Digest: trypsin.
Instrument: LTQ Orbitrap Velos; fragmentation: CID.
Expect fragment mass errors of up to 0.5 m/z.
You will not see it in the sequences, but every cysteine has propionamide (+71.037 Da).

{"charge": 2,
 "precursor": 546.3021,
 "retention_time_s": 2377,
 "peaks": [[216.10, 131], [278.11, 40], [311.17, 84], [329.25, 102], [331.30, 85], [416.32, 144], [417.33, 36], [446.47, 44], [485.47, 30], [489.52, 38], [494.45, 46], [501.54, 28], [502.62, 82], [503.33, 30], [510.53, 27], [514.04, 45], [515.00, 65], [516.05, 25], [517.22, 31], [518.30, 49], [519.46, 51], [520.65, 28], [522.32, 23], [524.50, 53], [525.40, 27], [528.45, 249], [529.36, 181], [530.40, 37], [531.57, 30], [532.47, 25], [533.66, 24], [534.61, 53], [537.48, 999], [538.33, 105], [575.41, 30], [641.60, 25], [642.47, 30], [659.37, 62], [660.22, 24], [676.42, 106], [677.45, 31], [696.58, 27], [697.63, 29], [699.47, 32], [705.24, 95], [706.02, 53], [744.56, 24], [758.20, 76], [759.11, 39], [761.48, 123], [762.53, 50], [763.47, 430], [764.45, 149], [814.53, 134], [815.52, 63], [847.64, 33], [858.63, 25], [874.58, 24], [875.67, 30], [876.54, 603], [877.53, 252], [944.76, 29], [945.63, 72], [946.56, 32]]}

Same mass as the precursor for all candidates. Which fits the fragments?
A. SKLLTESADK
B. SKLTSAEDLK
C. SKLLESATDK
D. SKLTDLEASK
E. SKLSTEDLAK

Option E.

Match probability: 99%
Peaks accounted for:
216.10,b2
311.17,b3-H2O
329.25,b3
331.30,y3
416.32,b4
417.33,b4 M+1
446.47,y4
537.48,precursor-H2O^2+
575.41,y5
659.37,y6-NH3
660.22,y6-NH3 M+1
676.42,y6
677.45,y6 M+1
761.48,b7
762.53,b7 M+1
763.47,y7
764.45,y7 M+1
874.58,b8
876.54,y8
877.53,y8 M+1
945.63,b9
946.56,b9 M+1